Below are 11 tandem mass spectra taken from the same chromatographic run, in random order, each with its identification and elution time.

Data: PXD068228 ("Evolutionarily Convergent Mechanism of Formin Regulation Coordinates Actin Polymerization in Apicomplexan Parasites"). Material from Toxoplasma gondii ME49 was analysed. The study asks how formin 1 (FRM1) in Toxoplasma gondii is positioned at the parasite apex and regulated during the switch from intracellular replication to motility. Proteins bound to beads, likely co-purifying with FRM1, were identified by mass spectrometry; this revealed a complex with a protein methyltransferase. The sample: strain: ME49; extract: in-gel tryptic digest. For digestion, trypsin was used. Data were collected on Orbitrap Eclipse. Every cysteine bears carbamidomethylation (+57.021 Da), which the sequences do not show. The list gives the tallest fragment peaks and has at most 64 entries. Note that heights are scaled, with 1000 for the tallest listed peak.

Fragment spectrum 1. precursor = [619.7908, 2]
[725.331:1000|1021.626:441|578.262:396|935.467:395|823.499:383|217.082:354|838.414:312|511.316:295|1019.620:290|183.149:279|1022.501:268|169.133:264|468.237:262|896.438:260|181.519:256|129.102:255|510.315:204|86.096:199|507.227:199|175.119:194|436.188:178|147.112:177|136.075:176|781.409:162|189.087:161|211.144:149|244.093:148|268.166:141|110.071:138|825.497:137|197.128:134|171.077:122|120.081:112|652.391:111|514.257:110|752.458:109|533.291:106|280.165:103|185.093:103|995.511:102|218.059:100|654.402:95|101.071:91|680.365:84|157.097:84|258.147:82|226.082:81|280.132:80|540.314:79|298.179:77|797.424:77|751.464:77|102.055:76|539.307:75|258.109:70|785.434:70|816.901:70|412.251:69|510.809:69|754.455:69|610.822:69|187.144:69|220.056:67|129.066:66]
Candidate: TDSPIFAACEK (secure)
Explained peaks: {"y(1)": 147.112, "y(3)": 436.188, "y(4)": 507.227, "y(5)": 578.262, "y(6)": 725.331, "y(7)": 838.414, "y(8)": 935.467, "y(8)(2+)": 468.237, "y(9)": 1022.501, "b(2)": 217.082, "b(5)": 514.257, "y(1)-H2O": 129.102, "y(2)-H2O": 258.147, "a(2)": 189.087, "internal SPI-H2O": 280.165, "internal SPI": 298.179, "L/I immonium": 86.096, "E immonium": 102.055, "F immonium": 120.081}
Retention time: 42.9 min

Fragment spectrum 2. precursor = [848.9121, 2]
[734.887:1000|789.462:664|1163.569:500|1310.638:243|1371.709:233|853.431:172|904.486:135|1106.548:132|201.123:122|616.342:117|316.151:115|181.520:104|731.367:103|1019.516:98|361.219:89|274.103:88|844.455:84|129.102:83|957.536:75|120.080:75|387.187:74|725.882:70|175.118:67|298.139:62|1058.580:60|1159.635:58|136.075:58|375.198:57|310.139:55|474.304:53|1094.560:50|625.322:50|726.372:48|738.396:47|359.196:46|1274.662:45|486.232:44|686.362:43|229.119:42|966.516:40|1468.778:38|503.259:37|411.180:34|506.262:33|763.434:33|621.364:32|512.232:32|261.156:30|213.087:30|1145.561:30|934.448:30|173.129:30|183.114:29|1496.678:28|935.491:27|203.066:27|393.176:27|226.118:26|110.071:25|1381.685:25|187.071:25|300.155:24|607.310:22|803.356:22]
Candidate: LSDAFGSDDPAFISVR (secure)
Explained peaks: {"y(1)": 175.118, "y(3)": 361.219, "y(4)": 474.304, "y(7)": 789.462, "y(8)": 904.486, "y(9)": 1019.516, "y(10)": 1106.548, "y(11)": 1163.569, "y(12)": 1310.638, "y(13)": 1381.685, "b(2)": 201.123, "b(3)": 316.151, "b(4)": 387.187, "y(11)-H2O": 1145.561, "b(2)-H2O": 183.114, "b(3)-H2O": 298.139, "a(2)": 173.129, "internal DA": 187.071, "internal SD": 203.066, "internal DP": 213.087, "internal SDA": 274.103, "F immonium": 120.080}
Retention time: 82.0 min

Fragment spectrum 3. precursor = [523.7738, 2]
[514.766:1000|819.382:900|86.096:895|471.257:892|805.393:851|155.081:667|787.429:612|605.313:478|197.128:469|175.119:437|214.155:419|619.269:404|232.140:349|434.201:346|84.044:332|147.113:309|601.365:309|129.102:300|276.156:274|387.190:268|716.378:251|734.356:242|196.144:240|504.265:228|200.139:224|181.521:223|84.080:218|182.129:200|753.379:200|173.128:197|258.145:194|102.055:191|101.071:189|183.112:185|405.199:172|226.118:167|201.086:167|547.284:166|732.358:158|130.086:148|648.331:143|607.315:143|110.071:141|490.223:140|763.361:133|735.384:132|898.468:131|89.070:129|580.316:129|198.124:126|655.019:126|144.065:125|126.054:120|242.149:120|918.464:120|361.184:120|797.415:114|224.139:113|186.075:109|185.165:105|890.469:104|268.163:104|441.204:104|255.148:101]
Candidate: QLAETVEEK (secure)
Explained peaks: {"y(1)": 147.113, "y(2)": 276.156, "y(3)": 405.199, "y(4)": 504.265, "y(5)": 605.313, "y(6)": 734.356, "y(7)": 805.393, "b(2)": 242.149, "y(1)-H2O": 129.102, "y(1)-NH3": 130.086, "y(2)-H2O": 258.145, "y(3)-H2O": 387.190, "b(2)-H2O": 224.139, "b(7)-H2O": 753.379, "a(1)": 101.071, "a(2)": 214.155, "prec-H2O(2+)": 514.766, "E-H2O immonium": 84.044, "K-NH3 immonium": 84.080, "L/I immonium": 86.096, "E immonium": 102.055}
Retention time: 18.3 min

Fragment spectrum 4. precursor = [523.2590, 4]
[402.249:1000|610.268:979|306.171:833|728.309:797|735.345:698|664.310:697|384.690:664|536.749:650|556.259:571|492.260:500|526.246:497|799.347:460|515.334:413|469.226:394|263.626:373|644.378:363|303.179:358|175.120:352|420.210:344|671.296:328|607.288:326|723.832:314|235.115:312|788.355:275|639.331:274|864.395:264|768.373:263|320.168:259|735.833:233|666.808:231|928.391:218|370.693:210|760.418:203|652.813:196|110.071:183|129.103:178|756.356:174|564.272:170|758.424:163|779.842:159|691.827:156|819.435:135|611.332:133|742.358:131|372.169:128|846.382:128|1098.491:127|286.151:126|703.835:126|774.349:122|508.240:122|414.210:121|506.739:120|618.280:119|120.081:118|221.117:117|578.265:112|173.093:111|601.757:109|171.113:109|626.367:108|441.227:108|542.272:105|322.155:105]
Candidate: KGDWGNREEM(+15.99)INELVQR (secure)
Explained peaks: {"y(1)": 175.120, "y(2)": 303.179, "y(3)": 402.249, "y(4)": 515.334, "y(5)": 644.378, "y(6)": 758.424, "b(9)(2+)": 536.749, "b(10)(2+)": 610.268, "b(11)(2+)": 666.808, "b(12)(2+)": 723.832, "b(13)(2+)": 788.355, "y(2)-NH3": 286.151, "y(5)-H2O": 626.367, "b(4)-H2O": 469.226, "b(4)-H2O(2+)": 235.115, "b(5)-H2O": 526.246, "b(5)-H2O(2+)": 263.626, "b(10)-NH3(2+)": 601.757, "b(13)-NH3(2+)": 779.842}
Retention time: 50.5 min

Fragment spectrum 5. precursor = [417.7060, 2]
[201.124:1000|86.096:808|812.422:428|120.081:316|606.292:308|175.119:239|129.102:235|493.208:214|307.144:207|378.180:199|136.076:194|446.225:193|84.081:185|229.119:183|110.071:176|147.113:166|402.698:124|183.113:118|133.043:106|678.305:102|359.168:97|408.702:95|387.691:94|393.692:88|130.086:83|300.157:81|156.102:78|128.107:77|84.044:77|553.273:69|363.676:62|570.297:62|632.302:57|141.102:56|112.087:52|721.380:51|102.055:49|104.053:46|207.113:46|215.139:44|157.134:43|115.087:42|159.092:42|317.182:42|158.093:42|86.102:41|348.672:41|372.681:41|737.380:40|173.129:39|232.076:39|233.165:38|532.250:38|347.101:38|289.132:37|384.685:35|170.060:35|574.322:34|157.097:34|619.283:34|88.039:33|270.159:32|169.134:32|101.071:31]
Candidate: DLLDACK (secure)
Explained peaks: {"y(1)": 147.113, "y(2)": 307.144, "y(3)": 378.180, "y(4)": 493.208, "y(5)": 606.292, "b(2)": 229.119, "y(1)-H2O": 129.102, "y(1)-NH3": 130.086, "y(2)-H2O": 289.132, "a(1)": 88.039, "a(2)": 201.124, "prec-H2O(2+)": 408.702, "internal AC": 232.076, "internal LDA": 300.157, "internal DAC": 347.101, "K-NH3 immonium": 84.081, "L/I immonium": 86.096, "C(cam) immonium": 133.043}
Retention time: 33.5 min

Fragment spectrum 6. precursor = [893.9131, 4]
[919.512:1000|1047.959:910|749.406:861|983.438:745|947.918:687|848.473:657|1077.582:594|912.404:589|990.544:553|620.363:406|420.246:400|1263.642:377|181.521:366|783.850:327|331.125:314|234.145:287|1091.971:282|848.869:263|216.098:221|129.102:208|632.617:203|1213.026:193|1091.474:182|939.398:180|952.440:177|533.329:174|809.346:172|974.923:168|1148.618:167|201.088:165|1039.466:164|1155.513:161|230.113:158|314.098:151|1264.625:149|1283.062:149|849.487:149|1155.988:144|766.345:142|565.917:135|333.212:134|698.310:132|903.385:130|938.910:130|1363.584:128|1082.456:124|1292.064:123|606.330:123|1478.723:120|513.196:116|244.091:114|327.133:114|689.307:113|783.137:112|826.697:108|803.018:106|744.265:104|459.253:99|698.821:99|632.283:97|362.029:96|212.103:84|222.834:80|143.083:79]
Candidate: KTGTAFCGEKGEEGNEQAAESQDASAAVESLSVSK (secure)
Explained peaks: {"y(2)": 234.145, "y(3)": 333.212, "y(4)": 420.246, "y(5)": 533.329, "y(6)": 620.363, "y(7)": 749.406, "y(8)": 848.473, "y(9)": 919.512, "y(10)": 990.544, "y(11)": 1077.582, "y(12)": 1148.618, "y(13)": 1263.642, "y(15)": 1478.723, "b(5)": 459.253, "b(6)": 606.330, "b(7)": 766.345, "b(13)(2+)": 698.310, "b(15)(2+)": 783.850, "b(16)(3+)": 565.917, "b(17)(2+)": 912.404, "b(18)(2+)": 947.918, "b(18)(3+)": 632.283, "b(19)(2+)": 983.438, "b(20)(2+)": 1047.959, "b(21)(2+)": 1091.474, "b(22)(2+)": 1155.513, "b(23)(2+)": 1213.026, "b(25)(2+)": 1292.064, "y(1)-H2O": 129.102, "b(13)-H2O(2+)": 689.307, "b(17)-H2O(2+)": 903.385, "b(18)-H2O(2+)": 938.910, "b(18)-NH3(2+)": 939.398, "b(19)-NH3(2+)": 974.923, "b(21)-H2O(2+)": 1082.456, "b(25)-H2O(2+)": 1283.062, "internal AA": 143.083, "internal AE": 201.088, "internal GTA-H2O": 212.103, "internal SQ": 216.098, "internal GTA": 230.113, "internal NE": 244.091, "internal SQD": 331.125, "b(18)(3+) isotope": 632.617, "b(21)(2+) isotope": 1091.971}
Retention time: 57.2 min

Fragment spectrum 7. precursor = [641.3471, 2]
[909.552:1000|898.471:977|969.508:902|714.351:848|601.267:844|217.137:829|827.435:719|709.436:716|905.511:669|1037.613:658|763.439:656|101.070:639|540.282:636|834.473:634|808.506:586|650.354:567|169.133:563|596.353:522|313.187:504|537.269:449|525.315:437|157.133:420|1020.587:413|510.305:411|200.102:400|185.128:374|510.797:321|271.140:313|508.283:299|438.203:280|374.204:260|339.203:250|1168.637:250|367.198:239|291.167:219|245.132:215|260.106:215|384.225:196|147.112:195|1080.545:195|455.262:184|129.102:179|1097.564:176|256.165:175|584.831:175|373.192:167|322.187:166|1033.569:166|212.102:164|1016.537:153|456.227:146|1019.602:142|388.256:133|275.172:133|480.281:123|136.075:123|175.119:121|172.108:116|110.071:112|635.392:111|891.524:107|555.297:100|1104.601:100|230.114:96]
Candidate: LAQAALLYM(+15.99)GSK (secure)
Explained peaks: {"y(1)": 147.112, "y(3)": 291.167, "y(4)": 438.203, "y(5)": 601.267, "y(6)": 714.351, "y(7)": 827.435, "y(8)": 898.471, "y(9)": 969.508, "y(10)": 1097.564, "b(2)": 185.128, "b(3)": 313.187, "b(4)": 384.225, "b(5)": 455.262, "y(1)-H2O": 129.102, "y(4)-CH4SO": 374.204, "y(5)-CH4SO": 537.269, "y(6)-CH4SO": 650.354, "y(7)-CH4SO": 763.439, "y(8)-CH4SO": 834.473, "y(9)-CH4SO": 905.511, "y(10)-CH4SO": 1033.569, "y(10)-NH3": 1080.545, "y(10)-H2O(2+)": 540.282, "y(11)-CH4SO": 1104.601, "b(4)-NH3": 367.198, "a(2)": 157.133, "internal AAL": 256.165, "internal AQA": 271.140, "Q immonium": 101.070, "Y immonium": 136.075}
Apparently also in the isolation window: IMQTVLAHLQK, 2+, precursor 641.37. Ions: b(2) 245.132, y(2) 275.172, b(3) 373.192, y(3) 388.256, y(4) 525.315, y(5) 596.353, y(6) 709.436, y(7) 808.506, y(8) 909.552, y(9) 1037.613
Retention time: 50.9 min

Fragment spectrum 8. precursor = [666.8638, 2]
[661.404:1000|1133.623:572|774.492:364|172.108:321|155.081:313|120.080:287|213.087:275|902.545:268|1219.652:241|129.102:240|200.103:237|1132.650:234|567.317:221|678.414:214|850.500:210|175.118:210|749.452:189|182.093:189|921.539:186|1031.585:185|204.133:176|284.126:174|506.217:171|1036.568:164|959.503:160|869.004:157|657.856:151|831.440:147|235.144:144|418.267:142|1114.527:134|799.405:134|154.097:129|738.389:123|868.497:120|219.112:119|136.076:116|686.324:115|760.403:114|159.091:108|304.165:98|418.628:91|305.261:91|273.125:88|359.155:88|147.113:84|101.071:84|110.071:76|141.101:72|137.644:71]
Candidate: QAPDATAFLTIGK (secure)
Explained peaks: {"y(1)": 147.113, "y(2)": 204.133, "y(4)": 418.267, "y(6)": 678.414, "y(7)": 749.452, "y(8)": 850.500, "y(9)": 921.539, "y(10)": 1036.568, "y(11)": 1133.623, "y(11)(2+)": 567.317, "b(2)": 200.103, "y(1)-H2O": 129.102, "b(2)-H2O": 182.093, "a(1)": 101.071, "a(2)": 172.108, "prec-H2O(2+)": 657.856, "internal PD": 213.087, "internal AF": 219.112, "internal APD": 284.126, "internal DATA": 359.155, "F immonium": 120.080}
Retention time: 76.3 min

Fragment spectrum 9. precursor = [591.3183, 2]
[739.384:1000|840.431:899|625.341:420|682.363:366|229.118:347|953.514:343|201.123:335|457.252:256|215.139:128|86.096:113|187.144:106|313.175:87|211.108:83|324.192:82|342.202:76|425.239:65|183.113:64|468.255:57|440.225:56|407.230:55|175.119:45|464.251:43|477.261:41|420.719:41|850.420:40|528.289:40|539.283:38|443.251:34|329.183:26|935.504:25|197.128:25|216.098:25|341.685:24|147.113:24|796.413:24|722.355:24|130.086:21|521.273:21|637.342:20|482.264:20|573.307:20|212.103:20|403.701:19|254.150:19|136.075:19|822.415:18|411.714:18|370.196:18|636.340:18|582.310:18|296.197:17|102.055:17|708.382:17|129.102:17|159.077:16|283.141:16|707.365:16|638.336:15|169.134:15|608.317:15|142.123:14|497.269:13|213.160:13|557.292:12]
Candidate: EVLTGGPAPNAR (secure)
Explained peaks: {"y(1)": 175.119, "y(4)": 457.252, "y(5)": 528.289, "y(6)": 625.341, "y(6)(2+)": 313.175, "y(7)": 682.363, "y(7)(2+)": 341.685, "y(8)": 739.384, "y(8)(2+)": 370.196, "y(9)": 840.431, "y(9)(2+)": 420.719, "y(10)": 953.514, "y(10)(2+)": 477.261, "b(2)": 229.118, "b(3)": 342.202, "b(4)": 443.251, "b(6)": 557.292, "y(4)-NH3": 440.225, "y(6)-NH3": 608.317, "y(8)-NH3": 722.355, "y(9)-H2O": 822.415, "y(9)-H2O(2+)": 411.714, "y(10)-H2O": 935.504, "y(10)-H2O(2+)": 468.255, "b(2)-H2O": 211.108, "b(3)-H2O": 324.192, "b(4)-H2O": 425.239, "b(5)-H2O": 482.264, "b(6)-H2O": 539.283, "b(7)-H2O": 636.340, "b(8)-H2O": 707.365, "a(1)": 102.055, "a(2)": 201.123, "prec-H2O(2+)": 582.310, "internal TG": 159.077, "internal LT-CO": 187.144, "internal LT-H2O": 197.128, "internal PN": 212.103, "internal VL": 213.160, "internal LT": 215.139, "internal TGG": 216.098, "internal APN": 283.141, "internal LTGG": 329.183, "L/I immonium": 86.096}
Retention time: 26.1 min

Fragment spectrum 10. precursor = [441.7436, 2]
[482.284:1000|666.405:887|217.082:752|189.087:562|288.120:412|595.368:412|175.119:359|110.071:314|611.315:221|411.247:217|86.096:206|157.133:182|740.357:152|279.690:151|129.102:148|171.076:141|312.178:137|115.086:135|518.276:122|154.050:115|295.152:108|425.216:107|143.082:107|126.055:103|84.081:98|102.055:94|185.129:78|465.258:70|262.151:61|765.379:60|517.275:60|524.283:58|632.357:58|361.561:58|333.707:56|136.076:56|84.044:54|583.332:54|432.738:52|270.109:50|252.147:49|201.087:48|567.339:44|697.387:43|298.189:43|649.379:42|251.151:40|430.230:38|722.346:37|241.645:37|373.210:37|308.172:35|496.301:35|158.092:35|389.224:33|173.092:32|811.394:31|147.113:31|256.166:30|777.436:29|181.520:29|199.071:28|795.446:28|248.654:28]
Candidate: SEAIAVHR (secure)
Explained peaks: {"y(1)": 175.119, "y(2)": 312.178, "y(3)": 411.247, "y(4)": 482.284, "y(4)(2+)": 241.645, "y(5)": 595.368, "y(5)(2+)": 298.189, "y(6)": 666.405, "y(6)(2+)": 333.707, "y(7)": 795.446, "b(2)": 217.082, "b(3)": 288.120, "y(1)-NH3": 158.092, "y(2)-NH3": 295.152, "y(4)-NH3": 465.258, "y(6)-NH3": 649.379, "y(7)-H2O": 777.436, "y(7)-H2O(2+)": 389.224, "b(2)-H2O": 199.071, "b(3)-H2O": 270.109, "a(2)": 189.087, "prec-H2O(2+)": 432.738, "internal AI-CO": 157.133, "internal EA-CO": 173.092, "internal AI": 185.129, "internal EA": 201.087, "internal AIA": 256.166, "internal AVH": 308.172, "E-H2O immonium": 84.044, "L/I immonium": 86.096, "E immonium": 102.055, "H immonium": 110.071}
Retention time: 13.6 min

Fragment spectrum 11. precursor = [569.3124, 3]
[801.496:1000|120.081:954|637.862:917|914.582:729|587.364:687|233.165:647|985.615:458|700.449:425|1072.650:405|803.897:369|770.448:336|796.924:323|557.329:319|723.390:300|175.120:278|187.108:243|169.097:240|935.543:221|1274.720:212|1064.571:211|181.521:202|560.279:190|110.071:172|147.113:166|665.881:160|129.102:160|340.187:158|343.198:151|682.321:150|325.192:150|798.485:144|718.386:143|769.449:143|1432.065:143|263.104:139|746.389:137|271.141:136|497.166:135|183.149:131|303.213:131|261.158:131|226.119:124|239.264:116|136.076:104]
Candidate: IFDSGNSALTIGNIKR (secure)
Explained peaks: {"y(1)": 175.120, "y(2)": 303.213, "y(5)": 587.364, "y(6)": 700.449, "y(7)": 801.496, "y(8)": 914.582, "y(9)": 985.615, "y(10)": 1072.650, "y(13)(2+)": 665.881, "y(14)(2+)": 723.390, "y(15)(2+)": 796.924, "b(2)": 261.158, "a(2)": 233.165, "internal FD": 263.104, "F immonium": 120.081}
Retention time: 62.7 min